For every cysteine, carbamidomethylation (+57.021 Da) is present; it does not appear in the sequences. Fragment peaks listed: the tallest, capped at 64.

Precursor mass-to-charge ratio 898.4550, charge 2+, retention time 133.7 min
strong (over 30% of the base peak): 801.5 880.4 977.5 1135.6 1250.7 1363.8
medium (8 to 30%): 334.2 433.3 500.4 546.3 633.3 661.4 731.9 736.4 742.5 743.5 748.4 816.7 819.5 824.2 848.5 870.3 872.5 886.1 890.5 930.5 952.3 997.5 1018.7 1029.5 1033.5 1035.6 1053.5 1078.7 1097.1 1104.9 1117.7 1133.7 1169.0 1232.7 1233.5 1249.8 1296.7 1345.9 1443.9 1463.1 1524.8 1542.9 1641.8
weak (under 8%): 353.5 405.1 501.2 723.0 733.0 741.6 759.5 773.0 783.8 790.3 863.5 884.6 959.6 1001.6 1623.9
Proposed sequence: GFEVLDGTSFNEFVVK[Label:13C(6)15N(2)] - near certain
PTMs: a heavy SILAC label on K16
Theoretical neutral mass: 1794.8920 Da
Explained intensity: 66%
Cleavages seen: 13 of 15
Source protein: Probable glycine dehydrogenase (decarboxylating) subunit 1 (gcvPA, P64217)
Position in protein: 374-389
Species: Staphylococcus aureus
Observed mass: 1794.895 Da
Peak assignments: 353.5 y3, 500.4 y4, 743.5 y6, 890.5 y7, 977.5 y8, 1078.7 y9, 1135.6 y10, 1250.7 y11, 1363.8 y12, 731.9 y13^2+, 870.3 y15^2+, 334.2 b3, 433.3 b4, 546.3 b5, 661.4 b6, 819.5 b8, 1053.5 b10, 1296.7 b12, 1443.9 b13, 1542.9 b14, 1641.8 b15, 872.5 y7-H2O, 959.6 y8-H2O, 1117.7 y10-H2O, 1232.7 y11-H2O, 1345.9 y12-H2O, 723.0 y13-H2O^2+, 801.5 b8-H2O, 1035.6 b10-H2O, 1524.8 b14-H2O, 1623.9 b15-H2O, 1233.5 y11-H2O 13C

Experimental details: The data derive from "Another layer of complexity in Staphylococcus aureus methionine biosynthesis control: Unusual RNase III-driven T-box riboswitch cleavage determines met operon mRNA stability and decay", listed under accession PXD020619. Material from Staphylococcus aureus subsp. aureus str. Newman was analysed. Digestion: trypsin. Dissociation method: CID. Expect fragment mass errors of up to 0.5 m/z.